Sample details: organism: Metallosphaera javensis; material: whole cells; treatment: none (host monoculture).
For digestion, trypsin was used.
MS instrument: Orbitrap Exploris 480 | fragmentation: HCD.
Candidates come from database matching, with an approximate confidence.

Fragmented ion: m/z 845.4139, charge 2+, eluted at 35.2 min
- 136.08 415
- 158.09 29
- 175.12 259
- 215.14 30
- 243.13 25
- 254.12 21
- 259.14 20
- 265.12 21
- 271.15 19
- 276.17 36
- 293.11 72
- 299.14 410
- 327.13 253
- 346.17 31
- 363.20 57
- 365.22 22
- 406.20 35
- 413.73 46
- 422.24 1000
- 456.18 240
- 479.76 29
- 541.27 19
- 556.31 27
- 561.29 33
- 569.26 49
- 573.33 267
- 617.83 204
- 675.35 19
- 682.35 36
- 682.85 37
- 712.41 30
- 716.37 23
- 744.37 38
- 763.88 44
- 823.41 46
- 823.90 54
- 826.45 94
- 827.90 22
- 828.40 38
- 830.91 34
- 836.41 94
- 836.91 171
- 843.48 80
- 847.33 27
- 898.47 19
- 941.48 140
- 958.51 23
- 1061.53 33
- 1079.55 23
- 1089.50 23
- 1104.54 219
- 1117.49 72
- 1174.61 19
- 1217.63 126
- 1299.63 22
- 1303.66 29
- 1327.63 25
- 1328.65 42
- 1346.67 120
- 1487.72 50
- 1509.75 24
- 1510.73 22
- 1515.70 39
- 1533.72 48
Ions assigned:
m/z 136.08: imm(Y)
m/z 158.09: y1-17
m/z 175.12: y1
m/z 215.14: int EL-28
m/z 243.13: int EL
m/z 259.14: y2-17
m/z 265.12: int YE-28
m/z 271.15: int NR
m/z 276.17: y2
m/z 293.11: int YE
m/z 299.14: a2
m/z 327.13: b2
m/z 346.17: y3-17
m/z 363.20: y3
m/z 365.22: y6^2+
m/z 406.20: int YEL
m/z 413.73: y7-17^2+
m/z 422.24: y7^2+
m/z 456.18: b3
m/z 479.76: y8^2+
m/z 541.27: a4
m/z 556.31: y5-17
m/z 561.29: y9^2+
m/z 569.26: b4
m/z 573.33: y5
m/z 617.83: y10^2+
m/z 682.35: y11^2+
m/z 682.85: y11^2+ isotope
m/z 712.41: y6-17
m/z 763.88: y12^2+
m/z 826.45: y7-17
m/z 836.41: precursor-18^2+
m/z 836.91: precursor-17^2+
m/z 843.48: y7
m/z 941.48: y8-17
m/z 958.51: y8
m/z 1089.50: a8
m/z 1104.54: y9-17
m/z 1117.49: b8
m/z 1217.63: y10-17
m/z 1299.63: a10
m/z 1327.63: b10
m/z 1346.67: y11-17
m/z 1487.72: a12
m/z 1515.70: b12
Likeliest peptide: YYELYN[Deamidated]NRPISTR (prob. 99%)
Modified residues: deamidation on N6
Monoisotopic mass: 1688.8158 Da
Error: -1.5 ppm
Intensity explained: 90%
Cleavages seen: 11 of 12
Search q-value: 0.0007